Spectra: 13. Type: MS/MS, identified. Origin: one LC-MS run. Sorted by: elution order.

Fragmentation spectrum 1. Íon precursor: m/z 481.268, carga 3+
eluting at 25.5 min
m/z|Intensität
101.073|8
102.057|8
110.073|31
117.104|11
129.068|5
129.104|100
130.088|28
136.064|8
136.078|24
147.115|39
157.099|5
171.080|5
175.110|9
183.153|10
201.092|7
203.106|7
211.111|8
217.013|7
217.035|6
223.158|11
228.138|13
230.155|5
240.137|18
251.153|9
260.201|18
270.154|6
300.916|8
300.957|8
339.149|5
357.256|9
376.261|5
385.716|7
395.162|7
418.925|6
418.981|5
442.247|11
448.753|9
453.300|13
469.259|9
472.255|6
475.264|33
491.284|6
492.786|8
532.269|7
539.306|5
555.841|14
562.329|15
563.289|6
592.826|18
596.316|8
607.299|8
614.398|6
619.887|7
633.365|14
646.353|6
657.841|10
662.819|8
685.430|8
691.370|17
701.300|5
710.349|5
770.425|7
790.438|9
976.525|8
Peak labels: 147.115: y1+ +K, 260.201: y2+ +L, 633.365: y6+, 770.425: y7+ +H, 385.716: y7++, 492.786: y9++ +LT, 592.826: y11++ +AE, 129.104: y1-H2O+, 130.088: y1-NH3+, 240.137: b2-H2O+, 532.269: b10-H2O++, 102.057: a1+, 230.155: a2+, 475.264: parent-H2O+++, 110.073: imm H
Interpretation: EKAELTHSANTLK 98%
PTMs: none | Matched intensity: 45% | Order not shown by the fragments: E1-K2, A3-E4, L5-T6, S8-T11

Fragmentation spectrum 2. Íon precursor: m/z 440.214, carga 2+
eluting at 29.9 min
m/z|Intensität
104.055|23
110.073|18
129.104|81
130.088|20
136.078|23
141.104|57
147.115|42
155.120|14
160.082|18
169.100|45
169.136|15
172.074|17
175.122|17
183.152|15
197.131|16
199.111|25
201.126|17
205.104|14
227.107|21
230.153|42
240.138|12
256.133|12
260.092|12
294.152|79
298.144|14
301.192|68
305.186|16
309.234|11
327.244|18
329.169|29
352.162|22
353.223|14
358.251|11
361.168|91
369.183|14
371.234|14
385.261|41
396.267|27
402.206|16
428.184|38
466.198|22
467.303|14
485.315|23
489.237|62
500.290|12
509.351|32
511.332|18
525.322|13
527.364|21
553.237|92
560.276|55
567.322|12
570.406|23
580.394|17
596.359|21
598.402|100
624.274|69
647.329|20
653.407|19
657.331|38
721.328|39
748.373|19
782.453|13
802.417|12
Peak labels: 175.122: y1+ +R, 385.261: y3+ +PI, 500.290: y4+ +D, 647.329: y5+ +M(ox), 748.373: y6+ +T, 205.104: a2+, 104.055: imm M
Interpretation: MTM(ox)DPIR 90%
PTMs: oxidation on M3 | Matched intensity: 8% | Order not shown by the fragments: P5-I6
Probably co-isolated: KVVISAPASGDM(ox)K (3+, m/z 440.25): 147.115: y1+, 294.152: y2+, 327.244: b3+, 527.364: b5+, 553.237: y5+, 598.402: b6+, 624.274: y6+, 721.328: y7+

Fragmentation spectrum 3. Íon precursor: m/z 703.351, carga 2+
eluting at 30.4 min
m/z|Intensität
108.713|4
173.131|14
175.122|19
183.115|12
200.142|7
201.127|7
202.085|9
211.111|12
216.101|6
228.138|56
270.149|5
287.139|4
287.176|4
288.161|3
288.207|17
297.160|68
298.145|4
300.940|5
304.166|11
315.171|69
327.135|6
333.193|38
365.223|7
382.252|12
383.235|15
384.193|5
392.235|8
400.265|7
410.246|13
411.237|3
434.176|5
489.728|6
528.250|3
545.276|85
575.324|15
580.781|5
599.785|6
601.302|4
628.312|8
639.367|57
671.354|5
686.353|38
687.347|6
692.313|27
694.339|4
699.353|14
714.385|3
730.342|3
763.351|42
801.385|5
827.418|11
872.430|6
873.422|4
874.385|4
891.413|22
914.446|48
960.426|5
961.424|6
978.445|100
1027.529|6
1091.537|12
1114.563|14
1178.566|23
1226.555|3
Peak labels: 175.122: y1+ +R, 333.193: y3+ +GT, 545.276: y5+ +PD, 692.313: y6+ +M(ox), 763.351: y7+ +A, 891.413: y8+ +Q, 978.445: y9+ +S, 489.728: y9++, 1091.537: y10+ +I, 1178.566: y11+ +S, 228.138: b2+ +LN, 315.171: b3+ +S, 714.385: b7+, 528.250: y5-NH3+, 628.312: y6-CH4SO+, 699.353: y7-CH4SO+, 827.418: y8-CH4SO+, 874.385: y8-NH3+, 914.446: y9-CH4SO+, 960.426: y9-H2O+, 961.424: y9-NH3+, 1027.529: y10-CH4SO+, 1114.563: y11-CH4SO+, 580.781: y11-H2O++, 211.111: b2-NH3+, 297.160: b3-H2O+, 298.145: b3-NH3+, 410.246: b4-H2O+, 200.142: a2+, 287.176: a3+, 671.354: parent-CH4SO++, 694.339: parent-H2O++, 173.131: int SI-CO, 183.115: int SI-H2O, 201.127: int SI, 202.085: int NS, 216.101: int SQ, 270.149: int SIS-H2O, 287.139: int SQA, 288.161: int SIS, 434.176: int SQAM(ox)
Interpretation: LNSISQAM(ox)PDGTR 99%
PTMs: oxidation on M8 | Matched intensity: 77% | Order not shown by the fragments: L1-N2, P9-D10, G11-T12

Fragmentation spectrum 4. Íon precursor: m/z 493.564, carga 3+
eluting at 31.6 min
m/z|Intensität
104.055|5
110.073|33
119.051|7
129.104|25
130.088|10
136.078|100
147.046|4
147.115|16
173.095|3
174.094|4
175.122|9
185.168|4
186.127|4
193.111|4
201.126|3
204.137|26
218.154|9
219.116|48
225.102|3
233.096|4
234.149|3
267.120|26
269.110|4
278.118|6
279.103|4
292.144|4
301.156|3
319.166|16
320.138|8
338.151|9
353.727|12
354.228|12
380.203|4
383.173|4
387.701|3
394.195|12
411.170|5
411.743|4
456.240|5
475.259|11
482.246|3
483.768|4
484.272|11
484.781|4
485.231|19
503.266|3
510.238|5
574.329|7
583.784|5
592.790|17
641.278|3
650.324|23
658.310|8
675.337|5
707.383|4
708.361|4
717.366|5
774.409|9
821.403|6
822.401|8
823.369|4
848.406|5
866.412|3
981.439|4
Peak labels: 147.115: y1+ +K, 204.137: y2+ +G, 319.166: y3+ +D, 675.337: y6+ +ENI, 774.409: y7+ +V, 456.240: y8++ +H, 592.790: y11++ +GTD, 658.310: y12++ +M, 129.104: y1-H2O+, 130.088: y1-NH3+, 186.127: y2-H2O+, 301.156: y3-H2O+, 583.784: y11-H2O++, 267.120: a2+, 411.170: int GTDH, 104.055: imm M, 110.073: imm H, 136.078: imm Y
Interpretation: YMGTDHVENIDGK 99%
PTMs: none | Matched intensity: 49% | Order not shown by the fragments: G3-D5, E8-I10

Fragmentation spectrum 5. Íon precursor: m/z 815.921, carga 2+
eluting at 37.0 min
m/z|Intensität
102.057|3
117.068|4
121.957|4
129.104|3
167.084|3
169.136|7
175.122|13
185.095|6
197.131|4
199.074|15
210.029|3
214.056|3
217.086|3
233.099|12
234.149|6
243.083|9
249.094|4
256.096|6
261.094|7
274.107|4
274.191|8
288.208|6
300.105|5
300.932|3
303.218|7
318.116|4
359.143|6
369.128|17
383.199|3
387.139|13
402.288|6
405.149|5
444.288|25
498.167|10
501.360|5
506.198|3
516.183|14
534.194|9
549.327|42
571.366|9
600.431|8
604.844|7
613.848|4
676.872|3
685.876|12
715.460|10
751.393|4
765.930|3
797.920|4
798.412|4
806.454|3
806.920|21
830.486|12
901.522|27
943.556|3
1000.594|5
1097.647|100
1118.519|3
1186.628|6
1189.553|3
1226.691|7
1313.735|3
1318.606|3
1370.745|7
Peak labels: 175.122: y1+ +R, 303.218: y2+ +K, 402.288: y3+ +V, 501.360: y4+ +V, 600.431: y5+ +V, 715.460: y6+ +D, 830.486: y7+ +D, 901.522: y8+ +A, 1000.594: y9+ +V, 1097.647: y10+ +P, 549.327: y10++, 1226.691: y11+ +E, 613.848: y11++, 1313.735: y12+ +S, 1370.745: y13+ +G, 685.876: y13++, 751.393: y14++ +M, 261.094: b2+ +EM, 318.116: b3+ +G, 405.149: b4+ +S, 534.194: b5+ +E, 604.844: y11-H2O++, 676.872: y13-H2O++, 243.083: b2-H2O+, 300.105: b3-H2O+, 387.139: b4-H2O+, 516.183: b5-H2O+, 102.057: a1+, 233.099: a2+, 506.198: a5+, 806.920: parent-H2O++, 169.136: int PV-CO, 197.131: int PV, 199.074: int SE-H2O, 217.086: int SE, 256.096: int GSE-H2O, 274.107: int GSE, 383.199: int PVAD
Interpretation: EMGSEPVADDVVVKR 99%
PTMs: none | Matched intensity: 74% | Order not shown by the fragments: none

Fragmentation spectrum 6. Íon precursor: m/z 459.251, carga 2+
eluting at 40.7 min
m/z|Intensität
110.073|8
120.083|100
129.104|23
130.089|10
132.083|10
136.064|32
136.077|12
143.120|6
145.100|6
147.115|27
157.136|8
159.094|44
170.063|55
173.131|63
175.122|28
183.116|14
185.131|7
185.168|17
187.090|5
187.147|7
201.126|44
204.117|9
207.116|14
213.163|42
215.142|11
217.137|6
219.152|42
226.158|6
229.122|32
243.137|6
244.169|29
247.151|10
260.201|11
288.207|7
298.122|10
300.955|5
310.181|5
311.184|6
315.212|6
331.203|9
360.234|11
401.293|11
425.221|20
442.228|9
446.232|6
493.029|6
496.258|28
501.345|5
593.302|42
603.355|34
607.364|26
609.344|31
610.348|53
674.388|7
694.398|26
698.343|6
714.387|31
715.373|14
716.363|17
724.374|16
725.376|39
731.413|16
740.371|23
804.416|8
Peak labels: 175.122: y1+ +R, 288.207: y2+ +I, 401.293: y3+ +I, 603.355: y5+ +SD, 731.413: y6+ +Q, 714.387: y6-NH3+, 298.122: b2-NH3+, 725.376: b6-H2O+, 159.094: imm W
Interpretation: WQSDIIR 99%
PTMs: none | Matched intensity: 17% | Order not shown by the fragments: S3-D4

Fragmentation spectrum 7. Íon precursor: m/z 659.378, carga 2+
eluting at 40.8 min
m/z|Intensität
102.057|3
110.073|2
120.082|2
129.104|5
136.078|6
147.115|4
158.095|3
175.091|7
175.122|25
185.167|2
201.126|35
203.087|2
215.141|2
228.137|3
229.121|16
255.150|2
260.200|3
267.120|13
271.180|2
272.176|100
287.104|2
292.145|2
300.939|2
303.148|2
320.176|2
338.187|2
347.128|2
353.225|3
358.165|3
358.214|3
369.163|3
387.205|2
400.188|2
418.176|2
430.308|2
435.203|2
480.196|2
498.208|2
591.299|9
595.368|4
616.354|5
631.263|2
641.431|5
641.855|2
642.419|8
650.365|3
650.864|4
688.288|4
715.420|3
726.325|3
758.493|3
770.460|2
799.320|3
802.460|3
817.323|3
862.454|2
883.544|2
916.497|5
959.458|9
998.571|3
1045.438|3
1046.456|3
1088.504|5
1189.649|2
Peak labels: 175.122: y1+ +R, 770.460: y8+, 883.544: y9+ +I, 998.571: y10+ +D, 320.176: b2+ +YR, 435.203: b3+ +D, 862.454: b8+, 158.095: y1-NH3+, 303.148: b2-NH3+, 418.176: b3-NH3+, 650.365: parent-H2O++, 650.864: parent-NH3++, 136.078: imm Y
Interpretation: YRDIGGISPLAR 90%
PTMs: none | Matched intensity: 15% | Order not shown by the fragments: Y1-R2, G5-S8, P9-A11

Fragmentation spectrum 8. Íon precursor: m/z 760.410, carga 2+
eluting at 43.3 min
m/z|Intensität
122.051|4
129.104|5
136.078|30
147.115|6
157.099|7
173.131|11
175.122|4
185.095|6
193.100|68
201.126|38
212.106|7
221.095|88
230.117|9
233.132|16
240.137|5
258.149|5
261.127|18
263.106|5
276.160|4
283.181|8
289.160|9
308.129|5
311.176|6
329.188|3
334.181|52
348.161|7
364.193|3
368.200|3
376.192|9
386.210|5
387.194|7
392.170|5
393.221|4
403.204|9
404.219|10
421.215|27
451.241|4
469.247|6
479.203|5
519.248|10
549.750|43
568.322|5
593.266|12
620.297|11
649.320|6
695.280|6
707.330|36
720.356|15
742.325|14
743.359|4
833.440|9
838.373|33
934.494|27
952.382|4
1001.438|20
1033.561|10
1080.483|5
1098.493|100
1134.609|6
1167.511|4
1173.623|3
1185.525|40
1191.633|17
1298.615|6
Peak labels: 175.122: y1+ +R, 649.320: y6+, 720.356: y7+ +A, 833.440: y8+ +I, 934.494: y9+ +T, 1033.561: y10+ +V, 1134.609: y11+ +T, 1191.633: y12+ +G, 230.117: b3+ +AGT, 329.188: b4+ +V, 386.210: b5+ +G, 1173.623: y12-H2O+, 212.106: b3-H2O+, 311.176: b4-H2O+, 368.200: b5-H2O+, 469.247: b6-H2O+, 568.322: b7-H2O+
Interpretation: AGTVGTVTIATNMAGR 90%
PTMs: none | Matched intensity: 15% | Order not shown by the fragments: A1-T3, T11-G15
Probably co-isolated: GYLSPYMSTDQEK (2+, m/z 759.86): 147.115: y1+, 221.095: b2+, 276.160: y2+, 334.181: b3+, 404.219: y3+, 421.215: b4+, 519.248: y4+, 620.297: y5+, 707.330: y6+, 838.373: y7+, 1001.438: y8+, 1098.493: y9+, 1185.525: y10+, 1298.615: y11+

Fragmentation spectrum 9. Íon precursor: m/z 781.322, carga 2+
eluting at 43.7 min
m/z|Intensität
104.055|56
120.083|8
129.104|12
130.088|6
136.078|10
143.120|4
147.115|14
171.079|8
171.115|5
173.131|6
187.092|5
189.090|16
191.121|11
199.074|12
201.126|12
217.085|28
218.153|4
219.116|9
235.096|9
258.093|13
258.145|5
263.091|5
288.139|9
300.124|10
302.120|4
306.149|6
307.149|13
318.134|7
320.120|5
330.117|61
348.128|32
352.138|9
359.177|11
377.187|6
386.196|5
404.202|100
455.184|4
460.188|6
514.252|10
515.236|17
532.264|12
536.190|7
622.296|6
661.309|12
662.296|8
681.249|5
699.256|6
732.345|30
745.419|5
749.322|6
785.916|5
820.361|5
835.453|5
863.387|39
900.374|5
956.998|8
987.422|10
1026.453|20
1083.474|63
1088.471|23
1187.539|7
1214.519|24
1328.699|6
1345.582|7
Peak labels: 147.115: y1+ +K, 307.149: y2+ +C(cam), 404.202: y3+ +P, 532.264: y4+ +Q, 661.309: y5+ +E, 732.345: y6+ +A, 863.387: y7+ +M, 1026.453: y8+ +Y, 1083.474: y9+ +G, 1214.519: y10+ +M, 217.085: b2+ +DT, 348.128: b3+ +M, 536.190: b5+ +MG, 699.256: b6+ +Y, 129.104: y1-H2O+, 130.088: y1-NH3+, 514.252: y4-H2O+, 515.236: y4-NH3+, 199.074: b2-H2O+, 330.117: b3-H2O+, 681.249: b6-H2O+, 189.090: a2+, 235.096: int MM-CO, 258.093: int PC(cam), 263.091: int MM, 352.138: int MGY, 104.055: imm M, 136.078: imm Y
Interpretation: DTMMGYMAEQPC(cam)K 99%
PTMs: carbamidomethylation on C12 | Matched intensity: 72% | Order not shown by the fragments: D1-T2

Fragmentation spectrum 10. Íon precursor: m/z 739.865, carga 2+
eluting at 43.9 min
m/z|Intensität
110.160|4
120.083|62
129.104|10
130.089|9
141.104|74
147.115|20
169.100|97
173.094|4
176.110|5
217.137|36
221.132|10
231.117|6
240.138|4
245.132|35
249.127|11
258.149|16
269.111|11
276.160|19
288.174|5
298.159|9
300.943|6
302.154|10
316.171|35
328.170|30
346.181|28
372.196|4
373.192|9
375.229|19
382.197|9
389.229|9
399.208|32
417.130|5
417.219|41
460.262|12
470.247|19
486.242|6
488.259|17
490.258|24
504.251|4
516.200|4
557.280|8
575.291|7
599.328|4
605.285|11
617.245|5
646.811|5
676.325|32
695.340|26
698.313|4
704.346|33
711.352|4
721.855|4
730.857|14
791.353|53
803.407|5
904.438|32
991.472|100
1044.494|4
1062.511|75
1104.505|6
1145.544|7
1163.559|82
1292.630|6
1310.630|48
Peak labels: 147.115: y1+ +K, 276.160: y2+ +E, 375.229: y3+ +V, 490.258: y4+ +D, 605.285: y5+ +D, 676.325: y6+ +A, 791.353: y7+ +D, 904.438: y8+ +I, 991.472: y9+ +S, 1062.511: y10+ +A, 1163.559: y11+ +T, 1310.630: y12+ +F, 704.346: y13++ +P, 169.100: b2+ +AP, 316.171: b3+ +F, 417.219: b4+ +T, 488.259: b5+ +A, 575.291: b6+ +S, 803.407: b8+ +ID, 1104.505: b11+ +ADD, 129.104: y1-H2O+, 130.089: y1-NH3+, 258.149: y2-H2O+, 1044.494: y10-H2O+, 1145.544: y11-H2O+, 1292.630: y12-H2O+, 646.811: y12-H2O++, 695.340: y13-H2O++, 298.159: b3-H2O+, 399.208: b4-H2O+, 470.247: b5-H2O+, 557.280: b6-H2O+, 141.104: a2+, 288.174: a3+, 460.262: a5+, 730.857: parent-H2O++, 173.094: int TA, 217.137: int PF-CO, 221.132: int FT-CO, 231.117: int FT-H2O, 245.132: int PF, 249.127: int FT, 328.170: int PFT-H2O, 346.181: int PFT, 417.130: int DADD, 504.251: int PFTAS, 120.083: imm F
Interpretation: APFTASIDADDVEK 99%
PTMs: none | Matched intensity: 92% | Order not shown by the fragments: none

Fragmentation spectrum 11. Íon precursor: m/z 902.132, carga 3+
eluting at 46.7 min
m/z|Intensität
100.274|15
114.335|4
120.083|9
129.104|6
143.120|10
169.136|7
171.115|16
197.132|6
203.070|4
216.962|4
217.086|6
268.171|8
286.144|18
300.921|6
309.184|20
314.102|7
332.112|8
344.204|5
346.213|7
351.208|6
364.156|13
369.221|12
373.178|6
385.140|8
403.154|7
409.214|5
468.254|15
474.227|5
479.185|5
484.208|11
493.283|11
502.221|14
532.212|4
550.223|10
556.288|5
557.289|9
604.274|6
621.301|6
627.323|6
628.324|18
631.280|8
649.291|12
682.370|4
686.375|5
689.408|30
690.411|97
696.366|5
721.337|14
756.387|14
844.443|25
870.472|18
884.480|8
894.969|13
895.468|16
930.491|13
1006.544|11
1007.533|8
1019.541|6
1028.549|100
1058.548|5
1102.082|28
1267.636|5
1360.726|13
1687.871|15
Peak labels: 468.254: y4+, 1006.544: y10+, 1360.726: y13+ +PEK, 1687.871: y16+ +PTE, 844.443: y16++, 894.969: y17++ +T, 930.491: y18++ +A, 1028.549: y20++ +PV, 1102.082: y21++ +F, 1267.636: y24++ +DSE, 171.115: b2+ +VA, 286.144: b3+ +D, 373.178: b4+ +S, 502.221: b5+ +E, 649.291: b6+ +F, 129.104: y1-H2O+, 1019.541: y20-H2O++, 484.208: b5-H2O+, 631.280: b6-H2O+, 143.120: a2+, 474.227: a5+, 621.301: a6+, 169.136: int PV-CO, 197.132: int PV, 203.070: int DS, 217.086: int SE, 268.171: int PVA, 314.102: int DSE-H2O, 332.112: int DSE, 344.204: int FPV, 364.156: int SEF, 369.221: int PVAT, 403.154: int ADSE, 479.185: int DSEF, 120.083: imm F, 895.468: y17++ iso1
Interpretation: VADSEFPVATPTEPEKPAALADGTYK 90%
PTMs: none | Matched intensity: 57% | Order not shown by the fragments: V1-A2, P7-V8, P11-E13, P14-K16, P17-D22, G23-K26

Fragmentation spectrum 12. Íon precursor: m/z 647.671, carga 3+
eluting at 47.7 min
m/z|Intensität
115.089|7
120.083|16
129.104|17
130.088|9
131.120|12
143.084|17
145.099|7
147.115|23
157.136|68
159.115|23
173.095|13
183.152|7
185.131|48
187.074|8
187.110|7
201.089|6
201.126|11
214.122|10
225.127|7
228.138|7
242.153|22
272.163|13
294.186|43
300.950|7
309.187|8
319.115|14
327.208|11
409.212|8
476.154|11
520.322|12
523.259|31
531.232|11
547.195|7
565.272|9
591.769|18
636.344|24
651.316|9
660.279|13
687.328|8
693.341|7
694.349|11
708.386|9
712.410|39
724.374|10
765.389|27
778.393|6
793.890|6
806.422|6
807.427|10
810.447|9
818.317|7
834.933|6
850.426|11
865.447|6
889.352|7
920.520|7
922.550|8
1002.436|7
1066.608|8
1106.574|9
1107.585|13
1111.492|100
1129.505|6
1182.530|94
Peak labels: 147.115: y1+ +K, 687.328: y12++, 793.890: y14++ +NV, 850.426: y15++ +L, 242.153: b2+ +LQ, 129.104: y1-H2O+, 130.088: y1-NH3+, 201.126: y2-NH3+, 225.127: b2-NH3+
Interpretation: LQLNVMISHNDALNC(cam)AK 90%
PTMs: carbamidomethylation on C15 | Matched intensity: 11% | Order not shown by the fragments: L1-Q2, N4-V5, M6-A16

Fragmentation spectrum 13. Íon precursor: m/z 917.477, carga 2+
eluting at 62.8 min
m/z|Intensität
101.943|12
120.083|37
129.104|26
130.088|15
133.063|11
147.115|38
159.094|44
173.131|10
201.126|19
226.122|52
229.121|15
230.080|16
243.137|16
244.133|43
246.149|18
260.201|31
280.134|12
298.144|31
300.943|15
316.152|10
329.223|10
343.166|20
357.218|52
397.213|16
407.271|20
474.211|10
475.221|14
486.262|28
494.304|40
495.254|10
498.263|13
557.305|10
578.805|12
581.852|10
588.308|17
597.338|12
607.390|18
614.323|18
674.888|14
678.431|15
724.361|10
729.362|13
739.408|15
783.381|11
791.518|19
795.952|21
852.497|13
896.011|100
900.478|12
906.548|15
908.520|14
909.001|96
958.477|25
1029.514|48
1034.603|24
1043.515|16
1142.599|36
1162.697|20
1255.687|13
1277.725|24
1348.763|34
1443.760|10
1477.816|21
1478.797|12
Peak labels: 147.115: y1+ +K, 729.362: y6+, 958.477: y8+ +TQ, 1029.514: y9+ +A, 1142.599: y10+ +L, 1255.687: y11+ +L, 1443.760: y13+ +ST, 129.104: y1-H2O+, 130.088: y1-NH3+, 120.083: imm F, 159.094: imm W
Interpretation: FGWSTLLATQSFSNFK 99%
PTMs: none | Matched intensity: 21% | Order not shown by the fragments: F1-W3, S4-T5, T9-Q10, S11-F15

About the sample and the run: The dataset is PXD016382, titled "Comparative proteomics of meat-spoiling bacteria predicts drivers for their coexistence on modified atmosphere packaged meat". Recorded for this sample: material: bacterial cells; medium: meat simulation medium; time: exponential growth phase. Digestion was done with trypsin. Measured on Q Exactive HF-X (HCD).